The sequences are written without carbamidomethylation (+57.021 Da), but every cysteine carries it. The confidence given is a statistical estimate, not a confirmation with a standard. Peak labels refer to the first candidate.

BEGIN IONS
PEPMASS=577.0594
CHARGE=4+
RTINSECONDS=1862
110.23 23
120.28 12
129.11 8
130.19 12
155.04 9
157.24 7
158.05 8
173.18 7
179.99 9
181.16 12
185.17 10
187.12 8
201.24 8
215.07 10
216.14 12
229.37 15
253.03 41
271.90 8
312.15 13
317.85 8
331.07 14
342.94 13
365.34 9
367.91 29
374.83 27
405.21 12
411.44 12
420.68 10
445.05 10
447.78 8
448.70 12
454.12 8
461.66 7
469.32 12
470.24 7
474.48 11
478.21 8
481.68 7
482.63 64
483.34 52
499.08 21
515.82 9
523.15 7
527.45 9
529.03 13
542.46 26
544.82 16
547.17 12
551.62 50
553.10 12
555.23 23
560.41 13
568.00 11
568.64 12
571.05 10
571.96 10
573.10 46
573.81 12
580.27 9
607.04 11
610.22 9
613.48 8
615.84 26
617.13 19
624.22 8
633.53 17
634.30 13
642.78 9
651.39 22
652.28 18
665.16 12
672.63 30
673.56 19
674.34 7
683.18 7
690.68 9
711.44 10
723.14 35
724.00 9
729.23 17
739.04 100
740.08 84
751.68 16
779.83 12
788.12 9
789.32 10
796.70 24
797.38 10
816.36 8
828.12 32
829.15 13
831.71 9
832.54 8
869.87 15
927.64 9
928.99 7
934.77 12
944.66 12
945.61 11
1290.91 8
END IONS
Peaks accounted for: H immonium = 110.23, y1-H2O = 157.24, a2 = 173.18, b2 = 201.24, y4++ = 271.90, b7++ = 374.83, b9++ = 481.68, y12+++ or y8++ = 482.63, y4 = 542.46, y9++ = 551.62, b5 = 580.27, y10++ = 615.84, b6 = 651.39, y11++ = 672.63, y12++ = 723.14, y14++ = 828.12, y16++ = 927.64
Interpretation: SLNHQAPLTIEHPPVERNPR - 99%
Elemental formula: C100H161N33O30
Bonds covered: 10 of 19

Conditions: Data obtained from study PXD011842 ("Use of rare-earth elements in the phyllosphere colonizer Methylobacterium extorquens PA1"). The sample material stems from Methylorubrum extorquens PA1. Experimental condition: strain: PA1; material: bacterial cells. Digestion was done with trypsin. Run on Orbitrap Fusion, fragmented with HCD. Fragment masses are of low resolution, good to about 0.5 m/z.